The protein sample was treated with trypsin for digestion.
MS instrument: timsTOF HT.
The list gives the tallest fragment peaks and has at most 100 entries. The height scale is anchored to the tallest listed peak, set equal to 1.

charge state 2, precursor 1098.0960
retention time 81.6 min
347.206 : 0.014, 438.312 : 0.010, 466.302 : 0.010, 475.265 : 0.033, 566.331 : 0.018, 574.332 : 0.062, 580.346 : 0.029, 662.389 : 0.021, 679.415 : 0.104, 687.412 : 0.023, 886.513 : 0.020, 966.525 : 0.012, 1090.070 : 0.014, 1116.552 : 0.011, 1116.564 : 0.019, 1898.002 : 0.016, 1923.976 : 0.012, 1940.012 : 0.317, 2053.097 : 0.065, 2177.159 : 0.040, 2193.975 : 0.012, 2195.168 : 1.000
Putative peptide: AALPLNVGETIDDQALVQATR 99%
Mods: none
Calculated monoisotopic mass: 2194.1594 Da
Share of listed intensity explained: 93%
Cleavages seen: 12 of 20
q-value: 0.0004
Cleavage: one end was not made by the enzyme
Peak identities: 347.206 y3; 438.312 a5; 466.302 b5; 475.265 y4; 574.332 y5; 580.346 b6; 662.389 b7-NH3; 679.415 b7; 687.412 y6; 886.513 y8; 966.525 b10; 1116.564 y10; 1940.012 y18; 2053.097 y19; 2195.168 prec